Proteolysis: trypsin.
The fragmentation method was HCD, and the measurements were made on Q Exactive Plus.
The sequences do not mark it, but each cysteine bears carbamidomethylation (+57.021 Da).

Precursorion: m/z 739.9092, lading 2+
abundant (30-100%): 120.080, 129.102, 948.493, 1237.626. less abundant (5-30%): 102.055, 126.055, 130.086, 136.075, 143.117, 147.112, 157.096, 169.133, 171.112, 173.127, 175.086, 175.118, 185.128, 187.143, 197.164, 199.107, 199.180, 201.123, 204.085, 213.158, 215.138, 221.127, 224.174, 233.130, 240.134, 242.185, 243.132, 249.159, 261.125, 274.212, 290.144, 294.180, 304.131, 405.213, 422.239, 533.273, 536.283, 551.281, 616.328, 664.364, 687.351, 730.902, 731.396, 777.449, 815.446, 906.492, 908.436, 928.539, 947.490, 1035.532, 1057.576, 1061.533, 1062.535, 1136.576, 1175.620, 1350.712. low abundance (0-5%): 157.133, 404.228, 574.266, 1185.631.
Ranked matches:
1. KLTTEELIEQFK (confidence 0.99)
Chemical formula: C67H111N15O22 | Monoisotopic mass: 1477.8028 Da | Cleavages seen: 11 of 11 | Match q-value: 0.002 | Termini: one end was not made by the enzyme | Residues whose order the peaks leave open: none
Ions assigned:
mz,ion
102.055,imm E
120.080,imm F
129.102,y1-H2O
130.086,y1-NH3
147.112,y1
224.174,b2-H2O
242.185,b2
294.180,y2
404.228,y3-H2O
405.213,y3-NH3
422.239,y3
533.273,y4-H2O
551.281,y4
664.364,y5
730.902,parent-H2O^2
731.396,parent-NH3^2
777.449,y6
815.446,b7
906.492,y7
928.539,b8
1035.532,y8
1057.576,b9
1136.576,y9
1185.631,b10
1237.626,y10
1350.712,y11